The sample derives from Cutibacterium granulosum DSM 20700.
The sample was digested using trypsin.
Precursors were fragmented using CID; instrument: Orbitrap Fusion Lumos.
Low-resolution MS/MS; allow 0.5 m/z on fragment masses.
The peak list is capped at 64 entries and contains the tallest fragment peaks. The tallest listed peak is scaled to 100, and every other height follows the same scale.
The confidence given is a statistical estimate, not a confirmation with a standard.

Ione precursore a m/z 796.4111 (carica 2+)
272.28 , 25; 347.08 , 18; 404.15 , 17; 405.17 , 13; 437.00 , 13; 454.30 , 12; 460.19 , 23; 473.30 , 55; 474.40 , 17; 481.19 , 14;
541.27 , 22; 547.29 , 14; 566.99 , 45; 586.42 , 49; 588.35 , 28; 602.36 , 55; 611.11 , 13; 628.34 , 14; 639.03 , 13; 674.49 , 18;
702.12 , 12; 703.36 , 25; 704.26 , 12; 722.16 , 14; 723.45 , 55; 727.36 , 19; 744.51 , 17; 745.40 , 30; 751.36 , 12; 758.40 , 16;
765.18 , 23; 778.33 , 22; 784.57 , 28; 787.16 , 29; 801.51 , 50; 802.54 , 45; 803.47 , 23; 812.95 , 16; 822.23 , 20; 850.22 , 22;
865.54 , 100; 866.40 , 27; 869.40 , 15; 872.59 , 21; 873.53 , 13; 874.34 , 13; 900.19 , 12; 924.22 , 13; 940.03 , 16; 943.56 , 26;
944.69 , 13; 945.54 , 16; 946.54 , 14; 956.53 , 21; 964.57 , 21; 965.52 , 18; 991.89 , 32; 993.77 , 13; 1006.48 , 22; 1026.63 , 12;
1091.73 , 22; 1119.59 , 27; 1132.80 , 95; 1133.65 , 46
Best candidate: DASDAPAVAAHLGQLR, 99%
Modifications: none; Explained intensity: 43%; Backbone bonds with an ion: 7 of 15; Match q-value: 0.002; Termini: one end was not made by the enzyme
Fragment annotation: b5 460.19 | y4 473.30 | y4 M+1 474.40 | y11^2 566.99 | y5 586.42 | y12^2 602.36 | b7 628.34 | y6 723.45 | b8 727.36 | y8 865.54 | y8 M+1 866.40 | b10 869.40 | y9 964.57 | b11 1006.48 | b12 1119.59 | y11 1132.80 | y11 M+1 1133.65